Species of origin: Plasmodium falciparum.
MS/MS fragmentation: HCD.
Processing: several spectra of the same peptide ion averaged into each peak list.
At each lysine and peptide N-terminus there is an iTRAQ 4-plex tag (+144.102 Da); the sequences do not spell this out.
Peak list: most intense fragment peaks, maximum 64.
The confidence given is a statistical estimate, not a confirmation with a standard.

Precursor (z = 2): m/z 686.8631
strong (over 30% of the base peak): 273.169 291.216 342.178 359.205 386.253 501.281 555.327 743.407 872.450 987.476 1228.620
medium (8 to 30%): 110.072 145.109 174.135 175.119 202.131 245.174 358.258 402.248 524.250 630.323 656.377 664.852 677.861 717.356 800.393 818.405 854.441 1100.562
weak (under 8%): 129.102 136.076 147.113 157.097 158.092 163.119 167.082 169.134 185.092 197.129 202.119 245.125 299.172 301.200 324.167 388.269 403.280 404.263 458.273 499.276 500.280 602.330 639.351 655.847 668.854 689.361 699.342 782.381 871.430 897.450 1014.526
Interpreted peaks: {"175.119": "y1", "359.205": "y3", "458.273": "y4", "555.327": "y5", "656.377": "y6", "743.407": "y7", "872.450": "y8", "987.476": "y9", "1100.562": "y10", "202.131": "b1", "273.169": "b2", "386.253": "b3", "501.281": "b4", "630.323": "b5", "717.356": "b6", "818.405": "b7", "1014.526": "b9", "158.092": "y1-NH3", "245.125": "y2-NH3", "342.178": "y3-NH3", "639.351": "y6-NH3", "854.441": "y8-H2O", "699.342": "b6-H2O", "800.393": "b7-H2O", "897.450": "b8-H2O", "174.135": "a1", "245.174": "a2", "358.258": "a3", "602.330": "a5", "689.361": "a6", "677.861": "precursor-H2O^2", "157.097": "internal-PS-CO", "167.082": "internal-PS-H2O", "169.134": "internal-PV-CO", "185.092": "internal-PS", "197.129": "internal-PV", "145.109": "tag ion"}
Leading candidate: GALDESTPVPSR, 99%
Formula: C55[13C]3H97N16[15N]O21; Theoretical neutral mass: 1371.7116 Da; Order not shown by the fragments: P10-S11